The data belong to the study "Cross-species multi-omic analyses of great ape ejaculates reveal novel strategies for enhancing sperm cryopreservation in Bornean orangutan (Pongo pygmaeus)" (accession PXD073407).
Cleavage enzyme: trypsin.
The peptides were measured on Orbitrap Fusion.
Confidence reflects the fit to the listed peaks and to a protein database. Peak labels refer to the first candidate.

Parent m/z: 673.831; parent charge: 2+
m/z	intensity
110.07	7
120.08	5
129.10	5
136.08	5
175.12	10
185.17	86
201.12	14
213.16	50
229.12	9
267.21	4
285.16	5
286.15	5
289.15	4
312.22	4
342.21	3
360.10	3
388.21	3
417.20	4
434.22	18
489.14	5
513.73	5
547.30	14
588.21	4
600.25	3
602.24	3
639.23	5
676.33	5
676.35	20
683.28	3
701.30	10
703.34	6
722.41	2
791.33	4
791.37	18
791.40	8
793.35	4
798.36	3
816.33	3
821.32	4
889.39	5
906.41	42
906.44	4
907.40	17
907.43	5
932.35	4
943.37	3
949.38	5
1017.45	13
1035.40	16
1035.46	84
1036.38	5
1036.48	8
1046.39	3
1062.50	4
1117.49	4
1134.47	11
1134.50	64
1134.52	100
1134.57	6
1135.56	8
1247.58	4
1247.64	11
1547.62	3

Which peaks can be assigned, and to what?
175.12: y1 +R; 434.22: y3 +MQ; 547.30: y4 +I; 676.35: y5 +E; 791.37: y6 +D; 906.41: y7 +D; 1035.46: y8 +E; 1134.52: y9 +V; 1247.58: y10 +L; 213.16: b2 +VL; 286.15: y2-NH3; 889.39: y7-NH3; 1017.45: y8-H2O; 1117.49: y9-NH3; 185.17: a2; 201.12: internal VE-CO; 229.12: internal VE; 360.10: internal EDD

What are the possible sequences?
* VLVEDDEIMQR | 99%

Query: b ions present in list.
b2.

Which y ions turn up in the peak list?
y1, y3, y4, y5, y6, y7, y8, y9 and y10.